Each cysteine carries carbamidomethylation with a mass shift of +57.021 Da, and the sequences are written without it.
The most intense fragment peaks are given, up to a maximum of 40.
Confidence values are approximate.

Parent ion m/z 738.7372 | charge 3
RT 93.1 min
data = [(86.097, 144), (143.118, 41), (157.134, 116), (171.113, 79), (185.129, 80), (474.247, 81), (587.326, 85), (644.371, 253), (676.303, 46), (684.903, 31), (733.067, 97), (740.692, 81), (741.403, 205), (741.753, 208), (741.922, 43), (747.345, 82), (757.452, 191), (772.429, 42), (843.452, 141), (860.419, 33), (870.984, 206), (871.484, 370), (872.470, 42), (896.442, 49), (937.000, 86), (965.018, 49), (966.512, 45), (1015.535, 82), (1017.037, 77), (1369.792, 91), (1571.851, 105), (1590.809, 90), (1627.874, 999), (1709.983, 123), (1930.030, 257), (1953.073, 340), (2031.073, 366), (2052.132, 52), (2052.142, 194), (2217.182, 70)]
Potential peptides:
#1 ALTGMLGSDVRENILGIAEVR - fairly confident, 90%
Formula: C94H164N28O31S
Explained intensity: 50%
Backbone bonds with an ion: 9 of 20
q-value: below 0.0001
Source protein: Translation initiation factor IF-2 (infB, A0A5E7FBP4)
Protein's organism: Pseudomonas fluorescens
Observed mass: 2213.190 Da
Peak annotations: imm. L/I (86.097), internal LG-CO (143.118), a2+ (157.134), internal LG (171.113), b2+ (185.129), b5+ (474.247), b6+ (587.326), y6+ (644.371), y12++ (684.903), prec-NH3+++ (733.067), y7+ (757.452), b17++ (870.984), b17++ isotope (871.484), y18++ (965.018), y19++ (1015.535), b16+ (1627.874)

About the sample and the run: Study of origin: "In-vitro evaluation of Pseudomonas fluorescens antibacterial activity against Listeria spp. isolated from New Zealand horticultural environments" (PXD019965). Sample origin: Pseudomonas fluorescens. Pseudomonas fluorescens isolates from an apple packhouse that inhibit Listeria on solid media were profiled by whole-cell lysate proteomics to compare secretion system proteins, especially the type VI secretion system, among strains. Four strains were analysed. Experimental condition: material: cells; medium: BHI broth; time: 24 h growth; extract: whole-cell lysate, tryptic digest. The protein sample was treated with trypsin for digestion. The instrument used was TripleTOF 6600.